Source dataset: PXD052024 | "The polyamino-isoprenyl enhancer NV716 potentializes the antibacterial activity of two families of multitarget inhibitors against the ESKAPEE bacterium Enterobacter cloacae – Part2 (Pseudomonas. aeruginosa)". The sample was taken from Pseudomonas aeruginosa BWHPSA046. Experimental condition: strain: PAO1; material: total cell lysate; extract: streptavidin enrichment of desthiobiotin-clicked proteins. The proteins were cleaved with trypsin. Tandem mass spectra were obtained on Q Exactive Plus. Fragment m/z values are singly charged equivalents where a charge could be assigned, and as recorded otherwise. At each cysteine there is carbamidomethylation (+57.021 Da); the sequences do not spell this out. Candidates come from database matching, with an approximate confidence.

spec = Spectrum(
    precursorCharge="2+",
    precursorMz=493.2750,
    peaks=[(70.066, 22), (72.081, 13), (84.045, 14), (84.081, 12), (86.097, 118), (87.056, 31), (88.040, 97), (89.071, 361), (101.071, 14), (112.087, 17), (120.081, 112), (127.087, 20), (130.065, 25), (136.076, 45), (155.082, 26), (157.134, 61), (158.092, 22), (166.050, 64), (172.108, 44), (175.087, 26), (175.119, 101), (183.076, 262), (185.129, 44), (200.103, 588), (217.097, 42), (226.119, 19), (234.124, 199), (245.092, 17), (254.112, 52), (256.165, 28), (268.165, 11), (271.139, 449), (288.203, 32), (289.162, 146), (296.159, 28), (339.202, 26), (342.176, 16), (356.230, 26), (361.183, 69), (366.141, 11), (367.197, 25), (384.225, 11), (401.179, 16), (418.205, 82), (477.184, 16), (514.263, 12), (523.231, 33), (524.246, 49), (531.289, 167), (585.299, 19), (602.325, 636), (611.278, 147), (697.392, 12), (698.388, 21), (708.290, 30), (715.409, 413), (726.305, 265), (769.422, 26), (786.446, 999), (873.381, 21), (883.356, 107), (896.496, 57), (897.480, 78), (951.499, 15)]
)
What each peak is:
m/z 786.45: y7
m/z 602.33: y5
m/z 200.10: b2
m/z 271.14: b3
m/z 715.41: y6
m/z 183.08: b2-NH3
m/z 531.29: y4
m/z 289.16: y2
m/z 86.10: L/I immonium
m/z 175.12: y1
m/z 418.21: y3
m/z 897.48: y8-NH3
m/z 157.13: internal-AI-CO
m/z 896.50: y8-H2O
m/z 254.11: b3-NH3
m/z 185.13: internal-AI
m/z 172.11: a2
m/z 87.06: N immonium
m/z 256.17: internal-AIA
m/z 356.23: a4
m/z 769.42: y7-NH3
m/z 367.20: b4-NH3
m/z 158.09: y1-NH3
m/z 698.39: y6-NH3
m/z 585.30: y5-NH3
m/z 112.09: R-NH3 immonium
m/z 401.18: y3-NH3
m/z 84.05: E-H2O immonium
m/z 101.07: Q immonium
m/z 514.26: y4-NH3
m/z 697.39: b7
m/z 384.23: b4
Top hit: AQAIALENR
Confidence in the match: near certain
Next best: -
Monoisotopic mass: 984.5352 Da
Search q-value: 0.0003